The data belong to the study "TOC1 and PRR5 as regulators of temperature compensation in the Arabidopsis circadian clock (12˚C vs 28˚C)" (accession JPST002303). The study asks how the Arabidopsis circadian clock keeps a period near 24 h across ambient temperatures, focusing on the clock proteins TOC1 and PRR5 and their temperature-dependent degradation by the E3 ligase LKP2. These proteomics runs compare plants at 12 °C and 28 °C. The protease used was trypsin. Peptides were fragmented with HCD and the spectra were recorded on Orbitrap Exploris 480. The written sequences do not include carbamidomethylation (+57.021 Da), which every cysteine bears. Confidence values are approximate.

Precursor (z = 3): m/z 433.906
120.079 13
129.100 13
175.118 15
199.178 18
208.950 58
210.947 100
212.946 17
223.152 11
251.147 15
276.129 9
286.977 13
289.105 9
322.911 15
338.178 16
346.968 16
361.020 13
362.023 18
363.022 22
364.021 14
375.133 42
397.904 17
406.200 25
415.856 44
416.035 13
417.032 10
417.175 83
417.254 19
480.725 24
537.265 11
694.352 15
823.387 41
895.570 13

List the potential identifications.
ILLHEENIYR - 0.99

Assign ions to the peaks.
175.118 [y1]; 199.178 [a2]; 338.178 [y2]; 480.725 [y7^2+]; 537.265 [y8^2+]; 694.352 [y5]; 823.387 [y6]

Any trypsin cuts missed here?
No, none.